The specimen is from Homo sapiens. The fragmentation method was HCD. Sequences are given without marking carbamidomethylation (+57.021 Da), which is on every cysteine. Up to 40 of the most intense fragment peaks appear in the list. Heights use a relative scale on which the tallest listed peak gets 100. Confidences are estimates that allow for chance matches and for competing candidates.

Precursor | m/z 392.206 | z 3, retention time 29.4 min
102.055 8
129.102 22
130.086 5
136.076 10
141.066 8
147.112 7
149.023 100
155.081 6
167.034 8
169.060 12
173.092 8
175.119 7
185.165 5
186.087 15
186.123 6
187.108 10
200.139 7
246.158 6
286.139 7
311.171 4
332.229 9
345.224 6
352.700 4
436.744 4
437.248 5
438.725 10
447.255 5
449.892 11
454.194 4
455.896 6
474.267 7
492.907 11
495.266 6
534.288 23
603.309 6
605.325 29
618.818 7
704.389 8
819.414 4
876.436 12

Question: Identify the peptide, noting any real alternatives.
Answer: ANLGDVASDGKK (prob. 99%)

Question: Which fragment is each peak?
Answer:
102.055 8 n/a
129.102 22 y1-H2O
130.086 5 y1-NH3
136.076 10 n/a
141.066 8 n/a
147.112 7 y1
149.023 100 n/a
155.081 6 n/a
167.034 8 n/a
169.060 12 b2-NH3
173.092 8 n/a
175.119 7 n/a
185.165 5 n/a
186.087 15 b2
186.123 6 n/a
187.108 10 n/a
200.139 7 n/a
246.158 6 n/a
286.139 7 LGD internal
311.171 4 n/a
332.229 9 y3
345.224 6 n/a
352.700 4 y7++
436.744 4 n/a
437.248 5 n/a
438.725 10 y9++
447.255 5 y4
449.892 11 n/a
454.194 4 b5-NH3
455.896 6 n/a
474.267 7 n/a
492.907 11 n/a
495.266 6 y10++
534.288 23 y5
603.309 6 n/a
605.325 29 y6
618.818 7 n/a
704.389 8 y7
819.414 4 y8
876.436 12 y9

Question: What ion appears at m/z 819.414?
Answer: m/z 819.414 is due to y8, that is, the last 8 residues (DVASDGKK), charge 1+.

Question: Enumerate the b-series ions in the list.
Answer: b2.

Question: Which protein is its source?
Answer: Matrin-3 (MATR3, P43243), residues 682 to 693.